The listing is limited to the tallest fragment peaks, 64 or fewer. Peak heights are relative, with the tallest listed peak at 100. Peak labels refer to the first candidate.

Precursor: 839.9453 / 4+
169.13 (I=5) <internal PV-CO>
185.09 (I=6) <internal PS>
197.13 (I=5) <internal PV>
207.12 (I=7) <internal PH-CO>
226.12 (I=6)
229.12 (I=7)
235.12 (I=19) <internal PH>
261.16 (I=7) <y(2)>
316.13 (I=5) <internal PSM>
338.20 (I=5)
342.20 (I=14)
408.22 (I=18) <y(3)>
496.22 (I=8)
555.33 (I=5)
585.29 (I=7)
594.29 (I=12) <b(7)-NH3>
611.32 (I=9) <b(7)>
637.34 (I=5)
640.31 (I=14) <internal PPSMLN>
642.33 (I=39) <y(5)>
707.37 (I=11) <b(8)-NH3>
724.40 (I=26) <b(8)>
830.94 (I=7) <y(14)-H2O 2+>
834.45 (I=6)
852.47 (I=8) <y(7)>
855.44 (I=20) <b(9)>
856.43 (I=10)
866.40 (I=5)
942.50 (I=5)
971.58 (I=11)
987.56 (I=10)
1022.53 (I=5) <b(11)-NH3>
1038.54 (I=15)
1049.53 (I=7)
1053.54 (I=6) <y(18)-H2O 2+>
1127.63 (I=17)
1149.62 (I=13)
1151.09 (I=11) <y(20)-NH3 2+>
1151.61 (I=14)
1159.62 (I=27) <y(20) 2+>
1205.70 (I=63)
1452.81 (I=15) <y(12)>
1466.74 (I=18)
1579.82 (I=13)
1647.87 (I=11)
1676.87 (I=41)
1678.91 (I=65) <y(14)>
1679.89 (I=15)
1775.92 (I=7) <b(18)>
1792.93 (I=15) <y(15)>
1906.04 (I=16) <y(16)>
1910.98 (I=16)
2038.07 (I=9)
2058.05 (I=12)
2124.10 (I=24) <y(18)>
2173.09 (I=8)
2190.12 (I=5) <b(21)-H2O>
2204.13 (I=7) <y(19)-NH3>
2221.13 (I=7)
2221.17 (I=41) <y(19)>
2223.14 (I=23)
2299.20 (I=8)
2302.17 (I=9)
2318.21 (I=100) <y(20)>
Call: GPVTNAAIMLAPPSMLNPEFRPSLPLPHFNK 99%
Calculated mass: 3355.7573 Da | Bonds covered: 15 of 30 | Order not shown by the fragments: G1-A7, L10-A11, S14-M15, F20-L24, P25-L26, P27-H28, N30-K31

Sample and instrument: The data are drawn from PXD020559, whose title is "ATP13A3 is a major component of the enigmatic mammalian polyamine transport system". This one is from Cricetulus griseus. The study asks why mutant Chinese hamster ovary cells (CHO-MG) take up less polyamine and resist the polyamine synthesis inhibitor MGBG. Label-free membrane proteomics compared four biological replicates each of wild-type CHO and CHO-MG cells, alongside genome sequencing and knockdown or complementation of ATP13A3. Sample details: strain: CHO cells; material: cells; extract: membrane fraction. The digesting enzyme was trypsin. Instrument: Q Exactive HF. Fragments with a clear isotope pattern were recalculated as singly charged ions.